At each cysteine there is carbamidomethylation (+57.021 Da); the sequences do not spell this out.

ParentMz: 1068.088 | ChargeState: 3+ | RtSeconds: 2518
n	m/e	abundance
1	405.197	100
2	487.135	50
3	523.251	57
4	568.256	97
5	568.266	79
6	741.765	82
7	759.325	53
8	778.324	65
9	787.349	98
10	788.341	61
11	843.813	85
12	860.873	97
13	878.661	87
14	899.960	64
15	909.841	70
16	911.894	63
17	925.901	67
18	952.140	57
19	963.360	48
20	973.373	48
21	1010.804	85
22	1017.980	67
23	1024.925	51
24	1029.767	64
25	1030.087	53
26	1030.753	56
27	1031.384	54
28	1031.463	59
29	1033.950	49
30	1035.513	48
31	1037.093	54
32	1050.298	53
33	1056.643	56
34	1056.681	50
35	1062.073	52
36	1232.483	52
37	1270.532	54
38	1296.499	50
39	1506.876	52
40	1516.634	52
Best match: [-17.0265]-QGVDDIEKFEDEGAGFEESS[+79.9663]ETGDYEEK
ID confidence: 0.20
Alternatives: [-17.0265]-QGVDDIEKFEDEGAGFEES[+79.9663]SETGDYEEK, 0.15; [-17.0265]-QGVDDIEKFEDEGAGFEESSET[+79.9663]GDYEEK, 0.15; [-17.0265]-QGVDDIEKFEDEGAGFEESSETGDY[+79.9663]EEK, 0.10
Same sequence; the site is what is uncertain.
Fragment annotation, assuming the first:
- 405.197: y3+
- 568.256: y4+
- 741.765: y12++
- 778.324: b15-H2O++
- 787.349: b15++
- 843.813: y14++
- 860.873: b16++
- 963.360: y17-H2O++
- 1024.925: b19-NH3++
- 1062.073: precursor-H2O+++
- 1296.499: y22++
- 1516.634: b14+

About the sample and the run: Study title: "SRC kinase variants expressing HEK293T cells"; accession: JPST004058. This sample is of Homo sapiens origin. Experimental condition: strain: HEK293T; material: cell lysate; extract: TiO2 phosphopeptide enrichment; genotype: GFP only (control). The proteins had been digested by trypsin.